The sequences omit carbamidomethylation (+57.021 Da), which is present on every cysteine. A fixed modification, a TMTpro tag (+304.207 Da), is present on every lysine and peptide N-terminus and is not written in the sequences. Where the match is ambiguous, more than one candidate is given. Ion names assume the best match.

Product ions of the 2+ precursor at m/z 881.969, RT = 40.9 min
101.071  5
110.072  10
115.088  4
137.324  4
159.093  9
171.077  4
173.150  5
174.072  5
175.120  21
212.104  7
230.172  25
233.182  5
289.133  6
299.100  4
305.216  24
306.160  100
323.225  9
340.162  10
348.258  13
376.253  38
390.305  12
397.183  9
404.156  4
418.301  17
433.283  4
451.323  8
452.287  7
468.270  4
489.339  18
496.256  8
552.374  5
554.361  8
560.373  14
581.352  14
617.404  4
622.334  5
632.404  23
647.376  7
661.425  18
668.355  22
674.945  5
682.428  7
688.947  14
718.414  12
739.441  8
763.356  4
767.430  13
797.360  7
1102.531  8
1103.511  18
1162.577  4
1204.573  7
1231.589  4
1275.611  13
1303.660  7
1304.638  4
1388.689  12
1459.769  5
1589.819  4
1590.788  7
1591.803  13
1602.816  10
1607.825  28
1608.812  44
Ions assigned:
ion	m/z
Imm-Q	101.07
Imm-W	159.09
y1	175.12
y2-NH3	289.13
intact tag	305.22
y2	306.16
int PNQ	340.16
a1	348.26
b1	376.25
int PNQG	397.18
y3-NH3	404.16
b2	489.34
int PNQGV	496.26
b3	560.37
b4	661.43
y6	763.36
y9	1102.53
Call: AIATPNQGVWDMR
P(correct): 99%
Mods: only the fixed ones
Monoisotopic mass: 1761.9157 Da
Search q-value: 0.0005
Source protein: Protein argonaute-1 (Ago1, Q8CJG1)
Location: 424-436
Neutral mass: 1761.923 Da

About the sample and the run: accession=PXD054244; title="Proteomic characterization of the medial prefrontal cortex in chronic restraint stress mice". organism=Mus musculus. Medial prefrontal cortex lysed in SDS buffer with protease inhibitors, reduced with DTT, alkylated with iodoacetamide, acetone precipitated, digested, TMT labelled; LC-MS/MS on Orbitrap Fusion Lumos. The sample: material: medial prefrontal cortex. Peptides were produced with trypsin as the protease. Mass spectrometer: Orbitrap Fusion Lumos.